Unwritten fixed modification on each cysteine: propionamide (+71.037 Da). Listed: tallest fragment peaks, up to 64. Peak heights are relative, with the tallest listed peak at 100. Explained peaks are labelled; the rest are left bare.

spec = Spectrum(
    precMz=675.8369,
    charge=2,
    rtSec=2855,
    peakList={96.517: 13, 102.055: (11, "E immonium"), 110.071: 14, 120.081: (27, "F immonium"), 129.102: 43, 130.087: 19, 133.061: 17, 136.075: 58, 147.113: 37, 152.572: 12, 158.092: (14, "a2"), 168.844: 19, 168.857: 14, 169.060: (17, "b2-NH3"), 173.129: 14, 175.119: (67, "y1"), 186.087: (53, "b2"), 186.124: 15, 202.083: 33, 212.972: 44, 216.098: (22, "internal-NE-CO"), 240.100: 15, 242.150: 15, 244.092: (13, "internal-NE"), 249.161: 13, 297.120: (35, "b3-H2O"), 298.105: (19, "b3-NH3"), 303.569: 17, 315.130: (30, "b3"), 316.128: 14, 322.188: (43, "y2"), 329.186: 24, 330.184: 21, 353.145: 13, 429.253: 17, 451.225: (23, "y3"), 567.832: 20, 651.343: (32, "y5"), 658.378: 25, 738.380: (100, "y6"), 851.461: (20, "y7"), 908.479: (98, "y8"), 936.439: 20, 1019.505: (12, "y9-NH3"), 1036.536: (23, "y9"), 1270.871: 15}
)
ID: ANEQGLSSLEFR, 0.99
Modifications: none; Elemental formula: C57H91N17O21; Monoisotopic mass: 1349.6575 Da; Matched intensity: 53%

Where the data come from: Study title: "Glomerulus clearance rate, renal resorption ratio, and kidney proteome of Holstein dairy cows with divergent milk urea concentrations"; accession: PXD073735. The material is from Bos taurus. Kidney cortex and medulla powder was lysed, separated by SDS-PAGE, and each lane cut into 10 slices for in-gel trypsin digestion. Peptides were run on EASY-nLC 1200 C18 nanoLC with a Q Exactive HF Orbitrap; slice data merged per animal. Experimental condition: strain: German Holstein; material: kidney cortex and medulla; medium: total mixed ration, 15% crude protein. The peptides come from proteins digested with trypsin. Spectrometer: Q Exactive HF.